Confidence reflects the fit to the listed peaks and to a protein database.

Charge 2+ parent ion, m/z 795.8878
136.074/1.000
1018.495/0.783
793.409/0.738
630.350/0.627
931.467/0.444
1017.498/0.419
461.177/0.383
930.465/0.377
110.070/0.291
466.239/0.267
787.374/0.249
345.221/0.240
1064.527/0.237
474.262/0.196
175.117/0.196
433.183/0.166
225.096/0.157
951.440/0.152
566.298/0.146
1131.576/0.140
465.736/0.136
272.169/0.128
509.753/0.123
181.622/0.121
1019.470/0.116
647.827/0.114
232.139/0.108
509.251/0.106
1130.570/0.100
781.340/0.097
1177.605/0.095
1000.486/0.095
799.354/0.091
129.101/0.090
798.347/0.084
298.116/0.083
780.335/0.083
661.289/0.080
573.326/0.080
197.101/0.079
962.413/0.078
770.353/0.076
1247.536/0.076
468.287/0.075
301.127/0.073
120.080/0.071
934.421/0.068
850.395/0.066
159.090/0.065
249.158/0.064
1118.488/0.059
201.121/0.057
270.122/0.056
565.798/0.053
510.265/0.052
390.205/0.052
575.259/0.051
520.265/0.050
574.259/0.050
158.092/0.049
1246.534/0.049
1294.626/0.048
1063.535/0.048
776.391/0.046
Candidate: (pyro)-QWYLSHYGVELGR
P(correct): 0.99
Other contenders: none
Modifications: cyclisation to pyroglutamate on the N-terminus | Chemical formula: C75H103N19O20 | Calculated monoisotopic mass: 1589.7627 Da | Backbone bonds with an ion: 11 of 12 | Protein match: Small ribosomal subunit protein eS8z (RPS8A, Q93VG5) | Residues: 112-124 | Measured neutral mass: 1589.761 Da | Residues the ladder does not order: Q1-W2
Ion assignments:
136.074 → Y immonium
793.409 → y7+
630.350 → y6+
931.467 → y8+ M+1
1017.498 → y9+
461.177 → b3+
930.465 → y8+
110.070 → H immonium
787.374 → p-NH3++
345.221 → y3+
474.262 → y4+
175.117 → y1+
433.183 → a3+
225.096 → int(SH)
1131.576 → y10+ M+1
465.736 → y8++
509.753 → y9++ M+1
232.139 → y2+
509.251 → y9++
1130.570 → y10+
1000.486 → y9-NH3+
798.347 → b6+
298.116 → b2+
780.335 → b6-H2O+
661.289 → b5+
573.326 → y5+
197.101 → int(SH-CO)
770.353 → a6+
301.127 → int(HY)
159.090 → W immonium
201.121 → int(LS)
270.122 → a2+
565.798 → y10++
574.259 → b4+
158.092 → y1-NH3+
1246.534 → b10+
776.391 → y7-NH3+

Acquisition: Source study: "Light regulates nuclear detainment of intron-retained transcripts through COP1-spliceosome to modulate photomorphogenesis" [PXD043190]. organism=Arabidopsis thaliana. Sample conditions: genotype: DCS3 overexpression (HA tag); treatment: immunoprecipitation bait DCS3 (HA tag). The protease used was trypsin. Instrument: Orbitrap Fusion, HCD.